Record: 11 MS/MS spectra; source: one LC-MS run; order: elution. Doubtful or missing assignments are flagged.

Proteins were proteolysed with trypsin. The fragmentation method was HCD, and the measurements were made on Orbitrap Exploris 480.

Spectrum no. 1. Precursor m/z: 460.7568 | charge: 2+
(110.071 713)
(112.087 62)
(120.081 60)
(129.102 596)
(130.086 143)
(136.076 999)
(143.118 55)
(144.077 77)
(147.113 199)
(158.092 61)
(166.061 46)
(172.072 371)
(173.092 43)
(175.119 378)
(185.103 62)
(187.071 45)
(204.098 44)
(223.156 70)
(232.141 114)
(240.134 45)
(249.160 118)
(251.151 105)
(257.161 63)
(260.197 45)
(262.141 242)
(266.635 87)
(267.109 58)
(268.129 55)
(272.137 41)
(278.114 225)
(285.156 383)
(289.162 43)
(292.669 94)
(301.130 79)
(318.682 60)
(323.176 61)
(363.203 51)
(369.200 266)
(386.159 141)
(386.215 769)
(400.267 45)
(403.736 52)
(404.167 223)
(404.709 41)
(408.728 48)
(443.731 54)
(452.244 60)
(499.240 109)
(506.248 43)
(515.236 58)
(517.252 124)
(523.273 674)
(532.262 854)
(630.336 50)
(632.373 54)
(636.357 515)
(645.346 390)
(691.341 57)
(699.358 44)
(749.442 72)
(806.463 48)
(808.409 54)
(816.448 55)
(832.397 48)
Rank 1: NGLIHPNR
P(correct): 0.99
Mods: none; Matched intensity: 45%; Bonds covered: 7 of 7
Fragment assignments:
y1	175.119
y2	289.162
y3	386.215
y4	523.273
y4^2+	262.141
y5	636.357
y5^2+	318.682
y6	749.442
y7	806.463
y7^2+	403.736
b2	172.072
b3	285.156
y1-NH3	158.092
y2-NH3	272.137
y4-NH3	506.248
b3-NH3	268.129
a2	144.077
a3	257.161
parent-NH3^2+	452.244
internal IH-CO	223.156
internal IH	251.151
Imm-H	110.071
Imm-R-NH3	112.087
Probable second peptide in the scan: GGYIYHGR/2 at m/z 461.73, with y2 232.141, b3 278.114, y3 369.200, y4 532.262, y5 645.346, y6 808.409

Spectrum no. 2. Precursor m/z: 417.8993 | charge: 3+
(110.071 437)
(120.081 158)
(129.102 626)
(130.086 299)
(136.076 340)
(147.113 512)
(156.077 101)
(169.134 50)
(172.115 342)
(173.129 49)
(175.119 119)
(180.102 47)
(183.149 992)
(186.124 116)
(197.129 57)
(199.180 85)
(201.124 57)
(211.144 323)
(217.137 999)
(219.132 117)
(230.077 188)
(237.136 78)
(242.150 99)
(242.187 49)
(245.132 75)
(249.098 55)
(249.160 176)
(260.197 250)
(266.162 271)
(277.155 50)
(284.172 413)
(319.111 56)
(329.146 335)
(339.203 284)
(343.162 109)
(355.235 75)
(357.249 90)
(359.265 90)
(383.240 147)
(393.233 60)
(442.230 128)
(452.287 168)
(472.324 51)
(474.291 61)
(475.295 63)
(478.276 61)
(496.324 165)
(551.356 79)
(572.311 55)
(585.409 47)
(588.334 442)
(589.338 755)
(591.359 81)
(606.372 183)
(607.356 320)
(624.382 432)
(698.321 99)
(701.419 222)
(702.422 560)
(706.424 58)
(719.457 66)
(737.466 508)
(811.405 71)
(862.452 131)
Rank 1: LYLDETELKK
P(correct): 0.85
Other candidates: none of these, 0.15
Mods: none; Matched intensity: 16%; Bonds covered: 3 of 9
Fragment assignments:
y1	147.113
y7	862.452
b2	277.155
y1-H2O	129.102
y1-NH3	130.086
a2	249.160
Imm-Y	136.076
Probable second peptide in the scan: MINDVLK/2 at m/z 416.73, with b2 245.132, y2 260.197, y3 359.265, y4 474.291, y5 588.334, y6 701.419

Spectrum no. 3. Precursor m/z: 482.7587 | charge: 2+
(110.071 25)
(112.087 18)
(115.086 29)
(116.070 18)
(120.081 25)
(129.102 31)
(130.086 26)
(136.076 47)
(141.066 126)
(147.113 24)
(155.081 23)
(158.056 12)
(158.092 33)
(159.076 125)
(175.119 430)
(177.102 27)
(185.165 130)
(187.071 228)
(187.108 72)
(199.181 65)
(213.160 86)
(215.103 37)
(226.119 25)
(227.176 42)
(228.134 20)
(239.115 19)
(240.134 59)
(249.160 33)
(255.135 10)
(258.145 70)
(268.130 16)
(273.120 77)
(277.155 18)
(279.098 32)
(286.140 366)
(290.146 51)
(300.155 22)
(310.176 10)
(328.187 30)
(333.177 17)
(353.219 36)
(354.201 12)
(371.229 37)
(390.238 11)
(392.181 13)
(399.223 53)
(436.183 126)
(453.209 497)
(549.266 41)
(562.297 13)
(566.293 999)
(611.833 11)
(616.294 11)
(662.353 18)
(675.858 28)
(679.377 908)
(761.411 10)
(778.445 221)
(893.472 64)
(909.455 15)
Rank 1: ADVLIYDR
P(correct): 0.99
Mods: none; Matched intensity: 88%; Bonds covered: 7 of 7
Fragment assignments:
y1	175.119
y2	290.146
y3	453.209
y4	566.293
y5	679.377
y6	778.445
y7	893.472
b2	187.071
b3	286.140
b4	399.223
y1-NH3	158.092
y2-NH3	273.120
y3-NH3	436.183
y4-NH3	549.266
y5-NH3	662.353
b3-H2O	268.130
a2	159.076
a3	258.145
a4	371.229
internal VL-CO	185.165
internal DV-CO	187.108
internal LI-CO	199.181
internal VL	213.160
internal DV	215.103
internal LI	227.176
internal IY-CO	249.160
internal IY	277.155
internal YD	279.098
internal DVL	328.187
internal LIY	390.238
internal IYD	392.181
Imm-R-NH3	112.087
Imm-Y	136.076

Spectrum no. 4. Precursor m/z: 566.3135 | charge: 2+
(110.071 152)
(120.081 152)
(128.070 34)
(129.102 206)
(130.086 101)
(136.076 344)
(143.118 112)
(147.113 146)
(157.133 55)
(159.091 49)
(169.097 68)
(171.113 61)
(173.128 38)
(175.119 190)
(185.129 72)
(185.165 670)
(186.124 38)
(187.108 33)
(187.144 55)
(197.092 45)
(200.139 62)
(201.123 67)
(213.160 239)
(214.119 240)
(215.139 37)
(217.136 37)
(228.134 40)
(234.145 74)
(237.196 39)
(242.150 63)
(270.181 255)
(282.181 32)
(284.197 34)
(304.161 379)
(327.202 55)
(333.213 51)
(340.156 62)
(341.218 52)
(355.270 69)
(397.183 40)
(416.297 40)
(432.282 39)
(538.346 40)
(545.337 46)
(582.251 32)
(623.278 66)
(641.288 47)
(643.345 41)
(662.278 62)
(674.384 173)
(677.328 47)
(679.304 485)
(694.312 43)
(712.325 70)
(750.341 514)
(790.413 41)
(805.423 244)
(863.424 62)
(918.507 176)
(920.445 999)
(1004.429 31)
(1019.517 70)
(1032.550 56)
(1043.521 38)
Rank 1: VNLMEELRK
P(correct): 0.99
Mods: none; Matched intensity: 20%; Bonds covered: 7 of 8
Fragment assignments:
y1	147.113
y3	416.297
y4	545.337
y5	674.384
y6	805.423
y7	918.507
y8	1032.550
b2	214.119
b3	327.202
y1-H2O	129.102
y1-NH3	130.086
b2-NH3	197.092
a2	186.124

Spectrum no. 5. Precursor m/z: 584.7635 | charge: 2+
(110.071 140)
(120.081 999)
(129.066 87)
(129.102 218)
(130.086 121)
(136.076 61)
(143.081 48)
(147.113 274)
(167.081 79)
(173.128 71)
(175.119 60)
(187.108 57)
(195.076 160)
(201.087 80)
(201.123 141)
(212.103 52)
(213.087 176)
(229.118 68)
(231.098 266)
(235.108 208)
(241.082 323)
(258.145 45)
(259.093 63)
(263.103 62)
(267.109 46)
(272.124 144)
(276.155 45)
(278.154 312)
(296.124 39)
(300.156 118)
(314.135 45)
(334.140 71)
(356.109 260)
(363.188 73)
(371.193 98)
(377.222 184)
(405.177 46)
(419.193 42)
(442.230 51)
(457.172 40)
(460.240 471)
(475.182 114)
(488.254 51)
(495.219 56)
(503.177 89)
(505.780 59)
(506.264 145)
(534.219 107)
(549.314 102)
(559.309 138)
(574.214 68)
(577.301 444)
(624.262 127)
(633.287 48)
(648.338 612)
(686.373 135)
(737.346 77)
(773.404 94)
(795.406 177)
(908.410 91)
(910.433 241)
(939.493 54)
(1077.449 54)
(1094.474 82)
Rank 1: EEDFAAEVMK
P(correct): 0.99
Mods: none; Matched intensity: 66%; Bonds covered: 8 of 9
Fragment assignments:
y1	147.113
y2	278.154
y3	377.222
y4	506.264
y5	577.301
y6	648.338
y7	795.406
y8	910.433
b2	259.093
y1-H2O	129.102
y1-NH3	130.086
y4-H2O	488.254
b2-H2O	241.082
b3-H2O	356.109
b4-H2O	503.177
b5-H2O	574.214
a2	231.098
internal AA	143.081
internal AE	201.087
internal EV-CO	201.123
internal EV	229.118
internal DF-CO	235.108
internal DF	263.103
internal AAE	272.124
internal AEV	300.156
internal DFA	334.140
internal AAEV	371.193
internal DFAA	405.177
internal FAAE	419.193
Imm-F	120.081

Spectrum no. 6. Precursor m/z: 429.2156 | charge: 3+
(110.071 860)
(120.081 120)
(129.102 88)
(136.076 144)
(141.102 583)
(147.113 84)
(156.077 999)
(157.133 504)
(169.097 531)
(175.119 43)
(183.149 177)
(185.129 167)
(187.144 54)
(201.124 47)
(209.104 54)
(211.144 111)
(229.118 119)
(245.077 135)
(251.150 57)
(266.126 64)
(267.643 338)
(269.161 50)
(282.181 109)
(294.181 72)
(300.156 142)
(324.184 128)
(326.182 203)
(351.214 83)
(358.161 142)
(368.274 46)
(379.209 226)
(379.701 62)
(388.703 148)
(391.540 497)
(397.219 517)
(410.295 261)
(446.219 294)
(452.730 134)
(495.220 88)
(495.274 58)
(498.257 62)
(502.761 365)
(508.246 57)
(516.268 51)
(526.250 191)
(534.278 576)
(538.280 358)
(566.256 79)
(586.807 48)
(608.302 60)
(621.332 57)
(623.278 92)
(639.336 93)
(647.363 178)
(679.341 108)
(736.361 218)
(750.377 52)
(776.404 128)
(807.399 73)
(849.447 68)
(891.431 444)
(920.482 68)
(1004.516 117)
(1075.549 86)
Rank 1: none found

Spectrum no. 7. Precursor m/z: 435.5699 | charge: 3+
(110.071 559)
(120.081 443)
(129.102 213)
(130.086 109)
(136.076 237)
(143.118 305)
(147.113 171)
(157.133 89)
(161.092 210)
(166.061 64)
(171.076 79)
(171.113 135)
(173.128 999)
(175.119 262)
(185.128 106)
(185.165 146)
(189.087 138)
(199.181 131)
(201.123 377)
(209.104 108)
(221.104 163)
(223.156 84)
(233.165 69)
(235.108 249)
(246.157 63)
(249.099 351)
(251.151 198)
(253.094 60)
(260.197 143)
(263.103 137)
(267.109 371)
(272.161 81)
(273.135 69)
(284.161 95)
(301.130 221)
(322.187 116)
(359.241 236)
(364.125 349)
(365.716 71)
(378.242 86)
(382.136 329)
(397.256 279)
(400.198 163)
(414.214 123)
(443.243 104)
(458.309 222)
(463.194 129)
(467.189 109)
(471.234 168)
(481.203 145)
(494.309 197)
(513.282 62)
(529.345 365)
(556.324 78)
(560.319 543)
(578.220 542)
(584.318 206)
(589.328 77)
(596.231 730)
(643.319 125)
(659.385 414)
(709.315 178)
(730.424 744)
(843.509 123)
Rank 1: NEATGFGVAVIAR
P(correct): 0.90
Mods: none; Matched intensity: 11%; Bonds covered: 5 of 12
Fragment assignments:
y1	175.119
y2	246.157
y3	359.241
y4	458.309
y5	529.345
Imm-F	120.081
Probable second peptide in the scan: EHDVDITSLAVYHLK/4 at m/z 435.73, with y1 147.113, y2 260.197, b2 267.109, b3 382.136, y3 397.256, b4 481.203, y4 560.319, b5 596.231, y5 659.385, b6 709.315, y6 730.424, y7 843.509

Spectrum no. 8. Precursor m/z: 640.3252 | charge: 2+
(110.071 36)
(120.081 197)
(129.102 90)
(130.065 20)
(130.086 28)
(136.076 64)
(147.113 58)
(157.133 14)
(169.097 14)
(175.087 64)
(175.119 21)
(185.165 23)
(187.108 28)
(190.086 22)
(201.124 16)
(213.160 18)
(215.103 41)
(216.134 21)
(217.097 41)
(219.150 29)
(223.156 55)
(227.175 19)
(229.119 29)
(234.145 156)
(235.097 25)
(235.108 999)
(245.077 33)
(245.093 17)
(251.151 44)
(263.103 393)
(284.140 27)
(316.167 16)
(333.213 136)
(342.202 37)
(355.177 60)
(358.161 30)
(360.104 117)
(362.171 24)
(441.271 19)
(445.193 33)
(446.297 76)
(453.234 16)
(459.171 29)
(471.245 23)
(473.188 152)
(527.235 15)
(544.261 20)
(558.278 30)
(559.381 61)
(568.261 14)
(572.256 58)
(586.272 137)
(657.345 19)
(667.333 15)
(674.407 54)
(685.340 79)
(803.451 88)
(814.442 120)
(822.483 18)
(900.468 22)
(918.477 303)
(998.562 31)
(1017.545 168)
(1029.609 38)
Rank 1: DFVDEDLLVSK
P(correct): 0.99
Mods: none; Matched intensity: 75%; Bonds covered: 9 of 10
Fragment assignments:
y1	147.113
y2	234.145
y3	333.213
y4	446.297
y5	559.381
y6	674.407
y7	803.451
y8	918.477
y9	1017.545
b2	263.103
b3	362.171
y1-H2O	129.102
y1-NH3	130.086
y2-H2O	216.134
y8-H2O	900.468
b2-H2O	245.093
a2	235.108
internal VS-H2O	169.097
internal LV-CO	185.165
internal VS	187.108
internal DL-CO	201.124
internal LV	213.160
internal VD	215.103
internal LL	227.175
internal DL	229.119
internal DE	245.077
internal DLL	342.202
internal EDL	358.161
internal DED	360.104
internal DLLV	441.271
internal VDED	459.171
internal EDLL	471.245
internal DEDL	473.188
Imm-F	120.081

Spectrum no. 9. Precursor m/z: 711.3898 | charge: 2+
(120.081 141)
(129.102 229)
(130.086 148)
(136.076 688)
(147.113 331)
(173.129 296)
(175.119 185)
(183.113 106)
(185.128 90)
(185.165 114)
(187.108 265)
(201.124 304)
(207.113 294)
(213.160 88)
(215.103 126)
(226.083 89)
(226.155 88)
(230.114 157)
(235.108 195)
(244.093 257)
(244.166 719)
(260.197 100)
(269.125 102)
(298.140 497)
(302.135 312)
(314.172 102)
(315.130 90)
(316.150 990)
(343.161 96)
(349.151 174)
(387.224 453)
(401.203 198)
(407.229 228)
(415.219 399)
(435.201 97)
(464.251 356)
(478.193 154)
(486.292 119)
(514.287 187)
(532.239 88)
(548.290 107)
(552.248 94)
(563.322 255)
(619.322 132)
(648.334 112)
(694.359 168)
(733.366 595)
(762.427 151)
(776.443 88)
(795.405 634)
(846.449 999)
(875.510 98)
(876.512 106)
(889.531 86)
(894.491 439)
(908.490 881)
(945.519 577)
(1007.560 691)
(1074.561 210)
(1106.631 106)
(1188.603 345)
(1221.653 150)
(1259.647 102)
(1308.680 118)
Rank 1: LSDVVITMVGYPK
P(correct): 0.99
Mods: none; Matched intensity: 61%; Bonds covered: 12 of 12
Fragment assignments:
y1	147.113
y2	244.166
y3	407.229
y4	464.251
y5	563.322
y6	694.359
y7	795.405
y8	908.490
y9	1007.560
y10	1106.631
y11	1221.653
y12	1308.680
b2	201.124
b3	316.150
b4	415.219
b5	514.287
y1-H2O	129.102
y1-NH3	130.086
y2-H2O	226.155
b2-H2O	183.113
b3-H2O	298.140
a2	173.129
a4	387.224
a5	486.292
internal VI-CO	185.165
internal DV-CO	187.108
internal VI	213.160
internal DV	215.103
internal SDV	302.135
internal DVV	314.172
internal SDVV	401.203
Imm-Y	136.076

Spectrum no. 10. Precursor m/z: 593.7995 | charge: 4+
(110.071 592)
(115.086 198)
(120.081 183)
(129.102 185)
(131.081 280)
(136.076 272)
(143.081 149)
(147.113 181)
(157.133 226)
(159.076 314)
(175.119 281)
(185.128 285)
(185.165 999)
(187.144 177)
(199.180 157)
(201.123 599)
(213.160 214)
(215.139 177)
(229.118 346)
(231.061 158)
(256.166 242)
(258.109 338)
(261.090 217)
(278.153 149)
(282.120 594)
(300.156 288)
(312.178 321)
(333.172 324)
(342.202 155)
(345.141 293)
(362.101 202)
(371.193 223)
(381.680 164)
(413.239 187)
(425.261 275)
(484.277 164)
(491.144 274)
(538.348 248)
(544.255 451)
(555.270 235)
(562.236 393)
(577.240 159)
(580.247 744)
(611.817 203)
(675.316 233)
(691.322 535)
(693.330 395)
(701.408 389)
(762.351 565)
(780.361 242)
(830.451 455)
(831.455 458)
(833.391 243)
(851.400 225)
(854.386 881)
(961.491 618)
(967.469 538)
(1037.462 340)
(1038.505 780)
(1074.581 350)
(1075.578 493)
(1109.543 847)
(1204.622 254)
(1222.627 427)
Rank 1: SGHPGGSLSAADILAALYFHEMK
P(correct): 0.99
Mods: none; Matched intensity: 70%; Bonds covered: 15 of 22
Fragment assignments:
y1	147.113
y2	278.153
y4	544.255
y5	691.322
y6	854.386
y7	967.469
y8	1038.505
y9	1109.543
y9^2+	555.270
y10	1222.627
y10^2+	611.817
b3	282.120
b7	580.247
b8	693.330
b9	780.361
b10	851.400
b12	1037.462
y1-H2O	129.102
y10-H2O	1204.622
b7-H2O	562.236
b8-H2O	675.316
b9-H2O	762.351
b9-H2O^2+	381.680
b10-H2O	833.391
internal AA-CO	115.086
internal SA-CO	131.081
internal AA	143.081
internal LA-CO	157.133
internal SA	159.076
internal LA	185.128
internal SL	201.123
internal DI	229.118
internal LAA	256.166
internal AAD	258.109
internal EM	261.090
internal ADI	300.156
internal DIL	342.202
internal SAAD	345.141
internal AADI	371.193
internal ADIL	413.239
internal YFHE	577.240
Imm-H	110.071
Imm-F	120.081
Imm-Y	136.076
Probable second peptide in the scan: IVDDMELMEYLIHR/3 at m/z 592.96, with y1 175.119, b2 213.160, y2 312.178, y3 425.261, y4 538.348, y5 701.408, y6 830.451, y7 961.491, y8 1074.581

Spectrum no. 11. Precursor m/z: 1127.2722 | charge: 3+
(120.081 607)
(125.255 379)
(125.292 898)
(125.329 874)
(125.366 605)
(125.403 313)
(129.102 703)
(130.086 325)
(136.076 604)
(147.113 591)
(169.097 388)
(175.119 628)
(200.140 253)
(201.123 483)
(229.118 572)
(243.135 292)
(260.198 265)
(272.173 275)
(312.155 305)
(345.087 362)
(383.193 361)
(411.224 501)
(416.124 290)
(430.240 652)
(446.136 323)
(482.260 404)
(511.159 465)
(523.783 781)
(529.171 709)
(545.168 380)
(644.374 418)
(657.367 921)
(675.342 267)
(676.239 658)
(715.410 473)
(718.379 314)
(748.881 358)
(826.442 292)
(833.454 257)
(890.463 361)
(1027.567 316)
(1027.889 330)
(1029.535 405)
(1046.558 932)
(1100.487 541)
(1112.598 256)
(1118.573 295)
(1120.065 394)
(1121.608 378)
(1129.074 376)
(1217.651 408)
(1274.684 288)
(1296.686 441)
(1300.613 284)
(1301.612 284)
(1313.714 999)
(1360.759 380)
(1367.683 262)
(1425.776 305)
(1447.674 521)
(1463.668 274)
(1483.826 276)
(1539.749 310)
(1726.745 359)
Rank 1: IGETIYRLGMTNFLTSVGLPAVPQMVYRPR
P(correct): 0.90
Mods: none; Matched intensity: 34%; Bonds covered: 10 of 29
Fragment assignments:
y1	175.119
y2	272.173
y6^2+	411.224
y8	1046.558
y8^2+	523.783
y11	1313.714
y11^2+	657.367
y13	1483.826
y22^2+	1217.651
b7	833.454
b12^2+	675.342
b13^2+	748.881
y8-NH3	1029.535
y11-NH3	1296.686
b4-H2O	383.193
b16-H2O^2+	890.463
parent-NH3^3+	1121.608
Imm-F	120.081
Imm-Y	136.076